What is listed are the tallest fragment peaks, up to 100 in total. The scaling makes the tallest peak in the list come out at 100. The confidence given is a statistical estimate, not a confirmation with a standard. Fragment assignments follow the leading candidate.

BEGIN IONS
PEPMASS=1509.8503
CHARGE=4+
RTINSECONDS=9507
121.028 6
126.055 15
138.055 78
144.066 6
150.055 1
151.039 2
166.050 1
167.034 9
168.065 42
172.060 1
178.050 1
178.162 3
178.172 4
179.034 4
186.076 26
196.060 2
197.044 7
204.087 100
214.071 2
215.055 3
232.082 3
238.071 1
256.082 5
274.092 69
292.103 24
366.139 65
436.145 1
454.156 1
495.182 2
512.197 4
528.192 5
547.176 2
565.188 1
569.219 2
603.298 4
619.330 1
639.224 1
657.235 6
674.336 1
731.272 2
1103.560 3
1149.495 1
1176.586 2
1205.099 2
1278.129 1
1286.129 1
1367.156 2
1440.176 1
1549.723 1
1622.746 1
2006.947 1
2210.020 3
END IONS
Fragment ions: none
Hits: no reliable match

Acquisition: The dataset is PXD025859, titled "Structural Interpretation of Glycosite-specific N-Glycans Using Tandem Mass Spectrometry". Proteins reduced (DTT), alkylated (iodoacetamide), trypsin digested twice, desalted on C18/HLB; intact glycopeptides enriched by Oasis MAX and/or ZIC-HILIC in different orders; some treated with exoglycosidases; LC-MS/MS on Orbitrap Fusion Lumos with stepped collision energy. Proteins were proteolysed with trypsin. Recorded with HCD fragmentation (instrument: Orbitrap Fusion Lumos).